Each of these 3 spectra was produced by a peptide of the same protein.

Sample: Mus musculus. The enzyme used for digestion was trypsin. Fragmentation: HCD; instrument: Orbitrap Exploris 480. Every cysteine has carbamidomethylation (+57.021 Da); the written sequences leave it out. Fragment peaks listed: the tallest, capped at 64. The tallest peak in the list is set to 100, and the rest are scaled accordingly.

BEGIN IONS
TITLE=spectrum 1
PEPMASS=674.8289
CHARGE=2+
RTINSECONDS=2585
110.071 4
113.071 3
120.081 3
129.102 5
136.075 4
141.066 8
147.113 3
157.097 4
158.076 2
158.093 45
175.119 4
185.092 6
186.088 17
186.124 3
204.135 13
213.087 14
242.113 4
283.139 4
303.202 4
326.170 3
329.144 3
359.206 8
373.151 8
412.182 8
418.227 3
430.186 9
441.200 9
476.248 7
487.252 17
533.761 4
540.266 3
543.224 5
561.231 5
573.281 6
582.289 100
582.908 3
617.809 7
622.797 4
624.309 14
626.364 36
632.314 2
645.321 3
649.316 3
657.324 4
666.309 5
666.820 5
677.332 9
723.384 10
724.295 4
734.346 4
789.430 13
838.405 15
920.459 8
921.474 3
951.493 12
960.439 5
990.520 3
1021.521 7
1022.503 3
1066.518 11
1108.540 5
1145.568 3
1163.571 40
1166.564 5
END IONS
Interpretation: NAPDIDVHGPEGK, 99%
Matched peaks:
110.071  imm(H)
129.102  y1-H2O
147.113  y1
158.093  a2
185.092  int PD-CO
186.088  b2
186.124  y2-H2O
204.135  y2
213.087  int PD
283.139  b3
326.170  int PDI
441.200  int PDID
476.248  y9^2
487.252  y5
533.761  y10^2
540.266  int PDIDV
573.281  y11-H2O^2
582.289  y11^2
617.809  y12^2
624.309  y6
666.309  parent-NH3^2
723.384  y7
838.405  y8
951.493  y9
1066.518  y10
1145.568  y11-H2O
1163.571  y11

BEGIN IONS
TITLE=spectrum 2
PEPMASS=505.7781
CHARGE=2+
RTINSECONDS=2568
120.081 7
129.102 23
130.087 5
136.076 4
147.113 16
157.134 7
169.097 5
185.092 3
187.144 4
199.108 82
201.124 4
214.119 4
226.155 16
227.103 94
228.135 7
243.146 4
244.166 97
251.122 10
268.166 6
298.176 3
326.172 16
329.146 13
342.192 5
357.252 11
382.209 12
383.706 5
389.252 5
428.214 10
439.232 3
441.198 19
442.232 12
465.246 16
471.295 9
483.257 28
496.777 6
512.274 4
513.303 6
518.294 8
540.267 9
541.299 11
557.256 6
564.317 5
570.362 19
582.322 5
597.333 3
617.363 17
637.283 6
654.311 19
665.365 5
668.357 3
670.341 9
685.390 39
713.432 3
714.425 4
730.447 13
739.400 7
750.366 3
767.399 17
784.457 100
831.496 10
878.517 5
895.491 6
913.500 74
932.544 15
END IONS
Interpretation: PEVDVNLPK, 99%
Matched peaks:
129.102  y1-H2O
130.087  y1-NH3
147.113  y1
199.108  a2
214.119  int VN
226.155  y2-H2O
227.103  b2
228.135  int NL
244.166  y2
298.176  a3
326.172  b3
329.146  int DVN
357.252  y3
428.214  int VDVN
441.198  b4
442.232  int DVNL
471.295  y4
496.777  parent-H2O^2
512.274  a5
540.267  b5
570.362  y5
637.283  b6-NH3
654.311  b6
668.357  y6-NH3
685.390  y6
739.400  a7
750.366  b7-NH3
767.399  b7
784.457  y7
895.491  y8-H2O
913.500  y8

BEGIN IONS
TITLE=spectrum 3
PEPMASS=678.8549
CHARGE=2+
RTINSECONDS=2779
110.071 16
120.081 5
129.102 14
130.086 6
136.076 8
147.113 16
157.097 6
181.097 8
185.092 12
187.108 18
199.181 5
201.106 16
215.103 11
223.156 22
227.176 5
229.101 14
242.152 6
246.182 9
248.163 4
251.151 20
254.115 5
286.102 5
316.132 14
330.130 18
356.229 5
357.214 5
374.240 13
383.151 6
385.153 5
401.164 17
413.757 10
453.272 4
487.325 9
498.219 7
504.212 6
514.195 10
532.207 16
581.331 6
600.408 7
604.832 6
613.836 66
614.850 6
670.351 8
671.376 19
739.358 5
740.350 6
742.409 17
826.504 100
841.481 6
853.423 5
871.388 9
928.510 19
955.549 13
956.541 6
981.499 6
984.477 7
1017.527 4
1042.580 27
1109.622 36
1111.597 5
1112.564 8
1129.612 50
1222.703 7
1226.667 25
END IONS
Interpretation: DVDVSVAGPDAALK, 99%
Matched peaks:
129.102  y1-H2O
130.086  y1-NH3
147.113  y1
187.108  a2
215.103  b2
330.130  b3
498.219  b5-H2O
670.351  parent-NH3^2
671.376  y7
742.409  y8
841.481  y9
928.510  y10

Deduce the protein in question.
AHNAK nucleoprotein (Ahnak, E9Q616).